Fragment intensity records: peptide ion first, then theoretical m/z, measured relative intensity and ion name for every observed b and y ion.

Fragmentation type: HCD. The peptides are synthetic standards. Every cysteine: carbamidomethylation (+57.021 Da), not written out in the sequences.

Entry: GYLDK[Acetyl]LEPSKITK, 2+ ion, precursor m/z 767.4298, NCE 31
MZ=147.113|INT=13 y1, MZ=221.092|INT=35 b2,
MZ=248.160|INT=28 y2, MZ=334.176|INT=11 b3,
MZ=361.245|INT=13 y3, MZ=449.203|INT=10 b4,
MZ=489.340|INT=6 y4, MZ=543.332|INT=19 y9^2,
MZ=576.372|INT=5 y5, MZ=600.845|INT=19 y10^2,
MZ=619.309|INT=20 b5, MZ=657.387|INT=34 y11^2,
MZ=673.424|INT=100 y6, MZ=732.393|INT=10 b6,
MZ=738.919|INT=4 y12^2, MZ=802.467|INT=51 y7,
MZ=861.435|INT=11 b7, MZ=915.551|INT=56 y8,
MZ=1085.656|INT=21 y9, MZ=1173.615|INT=3 b10,
MZ=1200.683|INT=44 y10, MZ=1286.699|INT=10 b11,
MZ=1313.767|INT=10 y11, MZ=1387.747|INT=4 b12

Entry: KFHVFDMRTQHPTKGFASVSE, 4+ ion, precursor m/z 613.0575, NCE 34
MZ=148.060|INT=82 y1, MZ=235.092|INT=100 y2,
MZ=276.171|INT=8 b2, MZ=413.230|INT=9 b3,
MZ=511.761|INT=2 y10^2, MZ=512.298|INT=7 b4,
MZ=585.303|INT=3 b14^3, MZ=604.310|INT=4 b15^3,
MZ=645.824|INT=4 b10^2, MZ=653.333|INT=3 b16^3,
MZ=659.366|INT=2 b5, MZ=677.012|INT=4 b17^3,
MZ=706.023|INT=9 b18^3, MZ=714.354|INT=17 b11^2,
MZ=725.353|INT=1 y19^3, MZ=739.046|INT=3 b19^3,
MZ=774.393|INT=17 b6, MZ=813.404|INT=3 b13^2,
MZ=838.415|INT=3 y15^2, MZ=877.451|INT=2 b14^2,
MZ=895.928|INT=1 y16^2

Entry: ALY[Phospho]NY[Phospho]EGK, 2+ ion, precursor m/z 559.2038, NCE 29
MZ=147.113|INT=13 y1, MZ=185.128|INT=26 b2,
MZ=204.134|INT=14 y2, MZ=333.177|INT=7 y3,
MZ=428.158|INT=17 b3, MZ=467.143|INT=3 y6^2,
MZ=523.685|INT=52 y7^2, MZ=576.207|INT=11 y4,
MZ=690.249|INT=29 y5, MZ=933.279|INT=100 y6,
MZ=1046.363|INT=3 y7

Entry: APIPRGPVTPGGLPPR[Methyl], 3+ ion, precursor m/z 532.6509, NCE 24
MZ=169.097|INT=5 b2, MZ=192.124|INT=2 y3^2,
MZ=282.181|INT=5 b3, MZ=354.214|INT=100 y7^2,
MZ=383.240|INT=21 y3, MZ=394.742|INT=3 b8^2,
MZ=404.737|INT=10 y8^2, MZ=445.266|INT=14 b9^2,
MZ=496.324|INT=1 y4, MZ=522.303|INT=2 b11^2,
MZ=550.814|INT=5 b12^2, MZ=553.346|INT=6 y5,
MZ=607.356|INT=5 b13^2, MZ=610.367|INT=13 y6,
MZ=657.886|INT=32 y13^2, MZ=707.420|INT=30 y7,
MZ=714.428|INT=10 y14^2, MZ=762.954|INT=2 y15^2,
MZ=788.478|INT=10 b8, MZ=808.468|INT=1 y8,
MZ=889.525|INT=45 b9, MZ=1100.621|INT=2 b12

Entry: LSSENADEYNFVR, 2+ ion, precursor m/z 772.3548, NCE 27
MZ=175.119|INT=19 y1, MZ=201.123|INT=18 b2,
MZ=274.187|INT=13 y2, MZ=288.155|INT=3 b3,
MZ=417.198|INT=7 b4, MZ=421.256|INT=17 y3,
MZ=531.241|INT=6 b5, MZ=535.299|INT=27 y4,
MZ=564.259|INT=5 y9^2, MZ=602.278|INT=7 b6,
MZ=628.781|INT=3 y10^2, MZ=672.297|INT=9 y11^2,
MZ=698.362|INT=40 y5, MZ=715.813|INT=5 y12^2,
MZ=717.305|INT=4 b7, MZ=827.405|INT=38 y6,
MZ=846.348|INT=2 b8, MZ=942.432|INT=100 y7,
MZ=1013.469|INT=54 y8, MZ=1127.512|INT=61 y9,
MZ=1256.554|INT=15 y10, MZ=1270.522|INT=1 b11,
MZ=1343.586|INT=26 y11, MZ=1430.618|INT=12 y12

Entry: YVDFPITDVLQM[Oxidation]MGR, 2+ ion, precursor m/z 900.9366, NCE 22
MZ=232.140|INT=7 y2, MZ=263.139|INT=17 b2,
MZ=378.166|INT=45 b3, MZ=510.216|INT=17 y4,
MZ=525.234|INT=38 b4, MZ=622.287|INT=3 b5,
MZ=638.275|INT=21 y5, MZ=638.823|INT=45 y11^2,
MZ=712.357|INT=31 y12^2, MZ=735.371|INT=10 b6,
MZ=751.359|INT=17 y6, MZ=769.871|INT=14 y13^2,
MZ=836.419|INT=3 b7, MZ=850.427|INT=10 y7,
MZ=951.446|INT=7 b8, MZ=965.454|INT=14 y8,
MZ=1050.514|INT=7 b9, MZ=1066.502|INT=24 y9,
MZ=1163.598|INT=7 b10, MZ=1179.586|INT=10 y10,
MZ=1276.639|INT=100 y11, MZ=1291.657|INT=3 b11,
MZ=1423.707|INT=7 y12, MZ=1538.734|INT=7 y13

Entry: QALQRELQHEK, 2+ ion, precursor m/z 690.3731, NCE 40
MZ=147.113|INT=53 y1, MZ=200.103|INT=25 b2,
MZ=276.155|INT=27 y2, MZ=313.187|INT=19 b3,
MZ=413.214|INT=35 y3, MZ=541.273|INT=18 y4,
MZ=552.799|INT=11 b9^2, MZ=597.347|INT=10 b5,
MZ=654.357|INT=8 y5, MZ=726.389|INT=21 b6,
MZ=839.473|INT=32 b7, MZ=967.532|INT=100 b8,
MZ=1180.643|INT=10 y9